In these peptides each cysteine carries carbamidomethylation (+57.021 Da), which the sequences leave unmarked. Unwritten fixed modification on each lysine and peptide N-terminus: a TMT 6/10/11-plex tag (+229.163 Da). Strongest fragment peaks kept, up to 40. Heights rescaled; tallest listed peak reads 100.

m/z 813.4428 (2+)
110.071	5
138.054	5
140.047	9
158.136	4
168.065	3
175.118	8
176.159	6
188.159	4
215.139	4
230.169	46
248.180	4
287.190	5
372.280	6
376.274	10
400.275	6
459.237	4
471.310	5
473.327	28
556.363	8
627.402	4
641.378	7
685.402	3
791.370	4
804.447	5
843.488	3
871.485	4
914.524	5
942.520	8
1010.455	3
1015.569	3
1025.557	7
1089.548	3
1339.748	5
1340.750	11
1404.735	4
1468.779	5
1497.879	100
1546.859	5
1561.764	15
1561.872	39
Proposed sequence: GLM[Oxidation]TTWAM[Oxidation]PK (prob. 90%)
PTMs: oxidation on M3 and oxidation on M8
Chemical formula: C67[13C]8H122N14[15N]2O19S2
Error: -0.7 ppm
Cleavages seen: 4 of 9
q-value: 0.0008
Protein's organism: Nematostella vectensis
Residues whose order the peaks leave open: M3-M8
Fragment matches:
  376.274 y1
  473.327 y2
  287.190 b1
  400.275 b2
  556.363 y3-CH4SO
  627.402 y4-CH4SO
  914.524 y6-CH4SO
  871.485 b6-CH4SO
  942.520 b7-CH4SO
  372.280 a2
  804.447 precursor-H2O²⁺
  230.169 cleaved tag

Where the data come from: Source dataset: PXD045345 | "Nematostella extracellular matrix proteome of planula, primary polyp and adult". Biological source: Nematostella vectensis. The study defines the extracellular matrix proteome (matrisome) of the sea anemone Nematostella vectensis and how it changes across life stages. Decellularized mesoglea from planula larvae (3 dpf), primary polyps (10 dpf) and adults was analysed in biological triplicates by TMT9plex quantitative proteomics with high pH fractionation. Experimental condition: material: decellularized mesoglea (extracellular matrix). Digestion enzyme: trypsin. Instrument used: Q Exactive.